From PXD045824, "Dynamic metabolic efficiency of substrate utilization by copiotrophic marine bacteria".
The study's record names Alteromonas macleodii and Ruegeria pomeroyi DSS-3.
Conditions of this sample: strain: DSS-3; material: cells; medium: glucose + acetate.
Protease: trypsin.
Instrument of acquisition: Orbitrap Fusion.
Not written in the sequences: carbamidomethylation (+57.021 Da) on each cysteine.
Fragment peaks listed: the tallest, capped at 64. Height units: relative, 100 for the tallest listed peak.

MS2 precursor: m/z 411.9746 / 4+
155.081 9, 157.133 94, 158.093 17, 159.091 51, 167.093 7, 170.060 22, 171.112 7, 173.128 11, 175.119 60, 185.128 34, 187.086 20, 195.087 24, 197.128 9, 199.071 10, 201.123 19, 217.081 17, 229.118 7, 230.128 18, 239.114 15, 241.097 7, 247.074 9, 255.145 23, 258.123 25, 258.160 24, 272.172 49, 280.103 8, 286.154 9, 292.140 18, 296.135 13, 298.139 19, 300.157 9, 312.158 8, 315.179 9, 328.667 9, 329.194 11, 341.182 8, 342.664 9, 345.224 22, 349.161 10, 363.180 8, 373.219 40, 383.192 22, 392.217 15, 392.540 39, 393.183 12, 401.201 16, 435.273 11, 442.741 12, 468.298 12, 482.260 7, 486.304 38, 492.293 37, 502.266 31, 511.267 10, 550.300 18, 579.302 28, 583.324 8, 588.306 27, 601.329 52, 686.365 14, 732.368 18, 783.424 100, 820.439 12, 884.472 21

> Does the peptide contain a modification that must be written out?
No reportable modification.

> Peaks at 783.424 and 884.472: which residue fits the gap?
A residue mass of 101.048, that of threonine (T), matches the observed gap of 101.048.

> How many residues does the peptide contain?
Residue count: 15.

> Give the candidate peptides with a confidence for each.
- VWALPGHTPGHFGLR	99%

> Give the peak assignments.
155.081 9 internal-PG, 157.133 94 unassigned, 158.093 17 y1-NH3, 159.091 51 immonium W, 167.093 7 internal-GH-CO, 170.060 22 unassigned, 171.112 7 internal-GL, 173.128 11 unassigned, 175.119 60 y1, 185.128 34 unassigned, 187.086 20 unassigned, 195.087 24 internal-GH, 197.128 9 unassigned, 199.071 10 unassigned, 201.123 19 unassigned, 217.081 17 unassigned, 229.118 7 unassigned, 230.128 18 internal-WA-CO, 239.114 15 internal-HT, 241.097 7 unassigned, 247.074 9 unassigned, 255.145 23 unassigned, 258.123 25 internal-WA, 258.160 24 a2, 272.172 49 unassigned, 280.103 8 unassigned, 286.154 9 b2, 292.140 18 internal-PGH, 296.135 13 internal-GHT, 298.139 19 unassigned, 300.157 9 unassigned, 312.158 8 unassigned, 315.179 9 y5++, 328.667 9 unassigned, 329.194 11 a3, 341.182 8 y9+++, 342.664 9 unassigned, 345.224 22 y3, 349.161 10 unassigned, 363.180 8 unassigned, 373.219 40 unassigned, 383.192 22 unassigned, 392.217 15 y7++, 392.540 39 y11+++, 393.183 12 unassigned, 401.201 16 unassigned, 435.273 11 unassigned, 442.741 12 y8++, 468.298 12 unassigned, 482.260 7 unassigned, 486.304 38 unassigned, 492.293 37 y4, 502.266 31 y9-H2O++, 511.267 10 y9++, 550.300 18 unassigned, 579.302 28 y11-H2O++, 583.324 8 unassigned, 588.306 27 y11++, 601.329 52 unassigned, 686.365 14 unassigned, 732.368 18 unassigned, 783.424 100 y7, 820.439 12 unassigned, 884.472 21 y8
Probably co-isolated: AIDTVMDLTPR, 3+, precursor 411.22. Ions: b2 185.128, y2 272.172, b3 300.157, y3 373.219, b4 401.201, y4 486.304, y5 601.329, y6 732.368